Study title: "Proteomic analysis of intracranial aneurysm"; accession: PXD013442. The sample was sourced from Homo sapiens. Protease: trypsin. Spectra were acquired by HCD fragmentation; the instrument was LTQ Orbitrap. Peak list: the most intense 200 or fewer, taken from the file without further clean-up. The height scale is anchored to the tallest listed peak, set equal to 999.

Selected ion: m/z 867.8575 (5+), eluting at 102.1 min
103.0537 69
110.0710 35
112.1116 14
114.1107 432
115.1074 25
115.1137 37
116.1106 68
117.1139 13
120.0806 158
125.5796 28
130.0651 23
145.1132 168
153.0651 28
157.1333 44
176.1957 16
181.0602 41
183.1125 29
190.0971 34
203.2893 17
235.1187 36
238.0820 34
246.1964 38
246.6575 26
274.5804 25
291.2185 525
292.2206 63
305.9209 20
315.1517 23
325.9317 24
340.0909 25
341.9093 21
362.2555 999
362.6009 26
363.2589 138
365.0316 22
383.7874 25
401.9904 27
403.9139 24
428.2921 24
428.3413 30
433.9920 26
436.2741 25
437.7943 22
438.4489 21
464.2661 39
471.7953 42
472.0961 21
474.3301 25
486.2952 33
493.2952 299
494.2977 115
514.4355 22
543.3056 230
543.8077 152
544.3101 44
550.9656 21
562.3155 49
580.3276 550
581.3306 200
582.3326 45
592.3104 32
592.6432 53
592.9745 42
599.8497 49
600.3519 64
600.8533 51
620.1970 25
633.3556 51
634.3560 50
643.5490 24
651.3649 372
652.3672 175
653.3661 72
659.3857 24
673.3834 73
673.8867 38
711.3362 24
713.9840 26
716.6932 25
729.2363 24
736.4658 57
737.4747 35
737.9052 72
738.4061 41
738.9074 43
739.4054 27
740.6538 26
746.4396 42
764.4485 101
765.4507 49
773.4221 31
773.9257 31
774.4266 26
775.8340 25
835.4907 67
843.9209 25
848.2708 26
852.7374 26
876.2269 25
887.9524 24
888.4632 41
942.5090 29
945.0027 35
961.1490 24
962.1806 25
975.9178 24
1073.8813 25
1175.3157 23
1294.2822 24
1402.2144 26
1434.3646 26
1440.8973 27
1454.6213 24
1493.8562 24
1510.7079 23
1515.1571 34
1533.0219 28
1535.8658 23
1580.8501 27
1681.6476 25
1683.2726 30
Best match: (itraq4)-YGVK(itraq4)PHDIFEANDLFENTNHTQVQSTLLALASMAK(itraq4) (0.90)
Precursor mass error: +3.2 ppm; Cleavages seen: 15 of 34; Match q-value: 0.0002; Organism: Homo sapiens
Identified fragments: 291.2185 is y1; 362.2555 is y2; 493.2952 is y3; 580.3276 is y4; 651.3649 is y5; 764.4485 is y6; 835.4907 is y7; 464.2661 is b3; 736.4658 is b4; 543.3056 is b7²⁺; 599.8497 is b8²⁺; 673.3834 is b9²⁺; 737.9052 is b10²⁺; 773.4221 is b11²⁺; 887.9524 is b13²⁺; 592.3104 is b13³⁺; 562.3155 is y4-H2O; 633.3556 is y5-H2O; 746.4396 is y6-H2O; 436.2741 is a3; 235.1187 is int PH; 110.0710 is immonium H; 120.0806 is immonium F; 114.1107 is reporter ion; 115.1074 is reporter ion; 115.1137 is reporter ion; 116.1106 is reporter ion; 117.1139 is reporter ion; 292.2206 is y1 13C; 363.2589 is y2 13C; 494.2977 is y3 13C; 543.8077 is b7²⁺ 13C; 544.3101 is b7²⁺ 13C2; 581.3306 is y4 13C; 582.3326 is y4 13C2; 592.6432 is b13³⁺ 13C; 592.9745 is b13³⁺ 13C2; 600.3519 is b8²⁺ 13C; 600.8533 is b8²⁺ 13C2; 652.3672 is y5 13C; 653.3661 is y5 13C2; 673.8867 is b9²⁺ 13C; 737.4747 is b4 13C; 738.4061 is b10²⁺ 13C; 738.9074 is b10²⁺ 13C2; 739.4054 is b10²⁺ 13C3; 765.4507 is y6 13C; 773.9257 is b11²⁺ 13C; 774.4266 is b11²⁺ 13C2